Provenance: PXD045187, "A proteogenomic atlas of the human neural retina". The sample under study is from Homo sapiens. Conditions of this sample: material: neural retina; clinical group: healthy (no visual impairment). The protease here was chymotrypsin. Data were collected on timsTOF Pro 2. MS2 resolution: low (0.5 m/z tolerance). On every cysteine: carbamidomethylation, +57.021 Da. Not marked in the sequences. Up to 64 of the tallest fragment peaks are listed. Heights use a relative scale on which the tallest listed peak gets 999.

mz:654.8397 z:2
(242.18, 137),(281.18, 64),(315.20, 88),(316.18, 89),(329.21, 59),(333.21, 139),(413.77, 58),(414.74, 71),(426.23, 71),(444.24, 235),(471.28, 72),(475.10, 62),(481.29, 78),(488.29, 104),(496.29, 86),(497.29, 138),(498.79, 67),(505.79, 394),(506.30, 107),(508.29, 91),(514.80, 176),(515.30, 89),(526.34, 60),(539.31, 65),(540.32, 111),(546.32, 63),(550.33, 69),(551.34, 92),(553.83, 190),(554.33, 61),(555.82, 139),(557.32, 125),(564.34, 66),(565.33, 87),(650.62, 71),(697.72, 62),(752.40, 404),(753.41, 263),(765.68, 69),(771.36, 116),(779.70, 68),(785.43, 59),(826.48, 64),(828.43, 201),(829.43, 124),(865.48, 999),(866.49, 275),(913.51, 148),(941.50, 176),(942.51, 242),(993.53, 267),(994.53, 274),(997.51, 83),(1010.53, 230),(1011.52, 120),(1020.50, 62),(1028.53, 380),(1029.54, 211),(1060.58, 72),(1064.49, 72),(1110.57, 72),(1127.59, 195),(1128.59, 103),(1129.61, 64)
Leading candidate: SDLQLDRISVY, 99%
PTMs: none
Monoisotopic mass: 1307.6721 Da
Bonds covered: 8 of 10
Protein: Tubulin beta chain (TUBB, P07437)
Precursor neutral mass: 1307.665 Da
Specificity: one end was not made by the enzyme
Ions assigned: 865.48 is y7, 752.40 is y6, 505.79 is b9-H2O++, 1028.53 is b9, 866.49 is y7 isotope, 993.53 is y8, 444.24 is b4, 1010.53 is b9-H2O, 1029.54 is b9 isotope, 828.43 is b7, 1127.59 is b10, 553.83 is y9++, 514.80 is b9++, 941.50 is b8, 913.51 is a8, 497.29 is y8++, 557.32 is b5, 829.43 is b7 isotope, 540.32 is b5-NH3, 1128.59 is b10 isotope, 316.18 is b3, 481.29 is y4, 471.28 is b8++, 1110.57 is b10-NH3, 414.74 is b7++, 426.23 is b4-H2O, 564.34 is b10++, 539.31 is b5-H2O, 281.18 is y2